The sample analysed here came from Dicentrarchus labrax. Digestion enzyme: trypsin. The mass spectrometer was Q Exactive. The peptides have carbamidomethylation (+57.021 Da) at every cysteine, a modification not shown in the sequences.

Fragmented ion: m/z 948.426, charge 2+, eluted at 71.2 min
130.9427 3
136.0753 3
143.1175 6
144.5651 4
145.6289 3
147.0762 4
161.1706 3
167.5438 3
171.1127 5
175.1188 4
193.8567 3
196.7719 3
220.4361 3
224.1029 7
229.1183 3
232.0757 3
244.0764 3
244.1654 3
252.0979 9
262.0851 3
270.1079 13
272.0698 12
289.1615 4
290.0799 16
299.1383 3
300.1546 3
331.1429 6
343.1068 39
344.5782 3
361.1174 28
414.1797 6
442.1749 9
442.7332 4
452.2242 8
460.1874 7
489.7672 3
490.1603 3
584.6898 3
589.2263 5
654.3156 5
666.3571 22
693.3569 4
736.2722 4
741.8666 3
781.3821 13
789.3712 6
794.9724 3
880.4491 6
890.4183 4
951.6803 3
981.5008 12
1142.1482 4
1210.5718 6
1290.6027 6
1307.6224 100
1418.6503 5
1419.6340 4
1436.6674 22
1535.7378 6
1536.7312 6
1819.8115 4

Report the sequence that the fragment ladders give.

The precursor ion (m/z 948.426, charge 2+) has a neutral mass of 1894.837 Da.

y-ion series, C-terminus onward, starting at 19.018 (water plus a proton):
y1 175.1188: +156.1010 = R
y2 289.1615: +114.0427 = N
y3 452.2242: +163.0627 = Y
y5 666.3571: +214.1329 = a mass that would fit L/I + T
y6 781.3821: +115.0250 = D
y7 880.4491: +99.0670 = V
y8 981.5008: +101.0517 = T
y10 1210.5718: +229.0710 = a mass that would fit D + N
y11 1307.6224: +97.0506 = P
y12 1436.6674: +129.0450 = E
y13 1535.7378: +99.0704 = V
Gap from the last y ion to MH+: 360.11 = residues left unassigned

Start at 1.007 (a proton) and follow the b series from the N-terminus:
b2 290.0799: +289.0726 = a mass that would fit C(+57.02) + E
b3 361.1174: +71.0375 = A
b4 460.1874: +99.0700 = V
b5 589.2263: +129.0389 = E

Sequence with mass gaps: [gap 289.0726]AVEP[gap 229.0710]TVD[gap 214.1329]YNR.

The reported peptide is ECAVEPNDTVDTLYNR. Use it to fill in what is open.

EC[Carbamidomethyl] accounts for the 289.0726 gap (calc. 289.073).
ND accounts for the 229.0710 gap (calc. 229.070).
TL accounts for the 214.1329 gap (calc. 214.132).
Peptide mass: 1894.837 Da (calculated).

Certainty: 99%
Labelled peaks: y1 at 175.12; y2 at 289.16; y3 at 452.22; y5 at 666.36; y6 at 781.38; y7 at 880.45; y8 at 981.50; y10 at 1210.57; y11 at 1307.62; y11(2+) at 654.32; y12 at 1436.67; y13 at 1535.74; b2 at 290.08; b3 at 361.12; b4 at 460.19; b5 at 589.23; y11-17 at 1290.60; y12-18 at 1418.65; y12-17 at 1419.63; b2-18 at 272.07; b3-18 at 343.11; b4-18 at 442.17; a2 at 262.09; int AV-28 at 143.12; int AV at 171.11; int VE at 229.12; int CA at 232.08; int AVE at 300.15; int CAV at 331.14; Imm-Y at 136.08; y13 iso1 at 1536.73